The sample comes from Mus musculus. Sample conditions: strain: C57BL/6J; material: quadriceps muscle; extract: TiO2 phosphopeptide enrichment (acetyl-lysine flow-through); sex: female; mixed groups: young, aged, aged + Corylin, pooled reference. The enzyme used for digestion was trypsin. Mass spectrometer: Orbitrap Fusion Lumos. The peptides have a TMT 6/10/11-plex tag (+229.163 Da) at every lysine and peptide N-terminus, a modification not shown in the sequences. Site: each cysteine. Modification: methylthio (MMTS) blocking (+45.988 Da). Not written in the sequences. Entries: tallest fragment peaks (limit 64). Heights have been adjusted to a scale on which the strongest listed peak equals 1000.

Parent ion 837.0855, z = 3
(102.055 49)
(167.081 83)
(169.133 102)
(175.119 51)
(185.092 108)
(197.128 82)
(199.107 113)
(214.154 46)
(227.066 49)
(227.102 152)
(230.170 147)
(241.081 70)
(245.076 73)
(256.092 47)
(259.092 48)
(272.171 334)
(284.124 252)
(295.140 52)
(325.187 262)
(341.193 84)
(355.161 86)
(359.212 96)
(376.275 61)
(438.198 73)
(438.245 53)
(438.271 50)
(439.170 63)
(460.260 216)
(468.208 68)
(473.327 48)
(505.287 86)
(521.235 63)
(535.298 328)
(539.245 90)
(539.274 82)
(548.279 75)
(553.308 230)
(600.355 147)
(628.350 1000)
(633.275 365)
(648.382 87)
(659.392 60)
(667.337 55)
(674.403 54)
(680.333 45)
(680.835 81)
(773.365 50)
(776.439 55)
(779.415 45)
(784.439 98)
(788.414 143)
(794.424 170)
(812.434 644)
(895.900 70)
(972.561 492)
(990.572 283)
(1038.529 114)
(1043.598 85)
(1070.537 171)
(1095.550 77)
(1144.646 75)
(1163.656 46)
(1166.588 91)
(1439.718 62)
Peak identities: Imm-E (102.055); int. PS-18 (167.081); int. PV-28 (169.133); y1 (175.119); int. PS (185.092); int. PV (197.128); int. TP (199.107); int. PE (227.102); whole tag (230.170); y2 (272.171); int. PEG (284.124); int. PVQ (325.187); y3-98 (341.193); int. PEGA (355.161); b1 (359.212); y4-98 (438.245); int. PVQI (438.271); y3 (439.170); b2 (460.260); int. PSPEG (468.208); y5-98 (535.298); int. PSPEGA (539.245); a4 (600.355); b4 (628.350); y5 (633.275); y6-98 (648.382); y7-98 (776.439); a6 (784.439); b6-18 (794.424); b6 (812.434); y9-98 (972.561); b8 (1038.529); y10-98 (1043.598); y9 (1070.537); b9 (1095.550); y11-98 (1144.646); b10 (1166.588); b13 (1439.718)
Interpretation: ETPAPSPEGATTAPVQIPPS(ph)PR
Confidence in the match: confident, 99%
Calculated monoisotopic mass: 2508.2464 Da | Share of listed intensity explained: 76% | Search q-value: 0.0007 | Protein: Nascent polypeptide-associated complex subunit alpha, muscle-specific form (Naca, P70670) | Location: 1363-1384 | Organism: Mus musculus | Observed mass: 2508.235 Da